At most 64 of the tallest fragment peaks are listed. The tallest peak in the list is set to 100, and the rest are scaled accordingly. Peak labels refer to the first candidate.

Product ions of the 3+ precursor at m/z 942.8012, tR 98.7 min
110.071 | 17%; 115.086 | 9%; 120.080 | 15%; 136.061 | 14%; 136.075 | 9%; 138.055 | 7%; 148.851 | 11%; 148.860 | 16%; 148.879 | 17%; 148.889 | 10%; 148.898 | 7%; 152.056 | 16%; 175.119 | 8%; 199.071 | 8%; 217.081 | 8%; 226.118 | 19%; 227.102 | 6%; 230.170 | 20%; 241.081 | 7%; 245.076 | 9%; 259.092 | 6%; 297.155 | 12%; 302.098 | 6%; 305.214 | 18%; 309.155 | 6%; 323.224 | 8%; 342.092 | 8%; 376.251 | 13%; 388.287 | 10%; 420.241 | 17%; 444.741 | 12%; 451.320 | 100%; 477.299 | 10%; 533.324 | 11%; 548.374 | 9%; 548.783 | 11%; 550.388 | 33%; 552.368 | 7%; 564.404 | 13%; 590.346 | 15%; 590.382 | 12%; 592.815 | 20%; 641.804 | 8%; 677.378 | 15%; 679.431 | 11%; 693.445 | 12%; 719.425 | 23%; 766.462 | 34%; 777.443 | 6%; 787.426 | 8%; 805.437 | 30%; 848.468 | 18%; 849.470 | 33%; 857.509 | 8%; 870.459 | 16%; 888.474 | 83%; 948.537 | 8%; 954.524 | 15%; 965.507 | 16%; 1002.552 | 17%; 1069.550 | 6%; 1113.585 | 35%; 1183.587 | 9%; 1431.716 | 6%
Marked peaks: y(1) at 451.32, y(2) at 550.39, y(3) at 679.43, y(4) at 766.46, y(6) at 954.52, y(7) at 1069.55, y(8) at 1183.59, y(10) at 1431.72, b(1) at 420.24, b(2) at 533.32, b(3) at 590.35, b(4) at 677.38, b(5) at 805.44, b(5)-H2O at 787.43, b(6)-H3PO4 at 888.47, b(8)-H3PO4 at 1113.59, a(5) at 777.44, int(SE-H2O) at 199.07, int(SE) at 217.08, int(PQ) at 226.12, int(PQA) at 297.16, imm(F) at 120.08, whole tag at 305.21
Proposed peptide: (+304.21)-DLGSQT(+79.97)PQALTFNDGMSEVK(+304.21)
Match probability: 99%
Formula: C106[13C]14H195N26[15N]4O43PS; Calculated monoisotopic mass: 2825.3804 Da; Bonds covered: 13 of 19; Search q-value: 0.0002; Taxon: Mus musculus

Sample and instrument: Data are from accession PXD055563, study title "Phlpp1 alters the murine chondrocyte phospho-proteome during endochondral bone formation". The sample was sourced from Mus musculus. Recorded for this sample: material: chondrocytes; extract: phosphopeptide enriched (Fe-NTA); fraction: 06. Protease: trypsin. Instrument | Orbitrap Fusion Lumos.